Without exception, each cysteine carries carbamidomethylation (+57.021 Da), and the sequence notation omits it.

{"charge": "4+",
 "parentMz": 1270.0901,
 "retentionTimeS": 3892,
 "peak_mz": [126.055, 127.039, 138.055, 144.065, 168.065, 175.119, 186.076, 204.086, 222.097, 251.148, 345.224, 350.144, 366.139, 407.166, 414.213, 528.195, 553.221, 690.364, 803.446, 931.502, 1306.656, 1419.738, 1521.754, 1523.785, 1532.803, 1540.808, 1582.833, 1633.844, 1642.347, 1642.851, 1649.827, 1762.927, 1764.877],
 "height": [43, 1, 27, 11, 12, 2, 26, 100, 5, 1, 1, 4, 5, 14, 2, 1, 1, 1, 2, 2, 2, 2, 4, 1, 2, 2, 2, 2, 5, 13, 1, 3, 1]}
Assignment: IHYLYLQNNFITELPVESFQNATGLR carrying about 1997 Da of N-glycan of unsettled composition - 0.90
Neutral mass: 5076.331 Da
Peak annotations:
ox HexNAc fragment: 138.06
ox HexNAc fragment: 144.07
ox HexNAc-2H2O: 168.07
y1: 175.12
ox HexNAc-H2O: 186.08
ox HexNAc: 204.09
b2: 251.15
y3: 345.22
ox HexHexNAc: 366.14
b3: 414.21
ox Hex2HexNAc: 528.20
b5: 690.36
b6: 803.45
b7: 931.50
b10: 1306.66
b11: 1419.74
Y0++: 1540.81
Y1++: 1642.35
Y1++ iso1: 1642.85
b13: 1649.83
b14: 1762.93

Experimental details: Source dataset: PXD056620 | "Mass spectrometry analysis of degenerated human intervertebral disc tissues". Sampled organism(s): Homo sapiens. The sample: material: intervertebral disc; clinical group: degenerative disc disease. The proteins had been digested by trypsin. Setup: Q Exactive HF, HCD.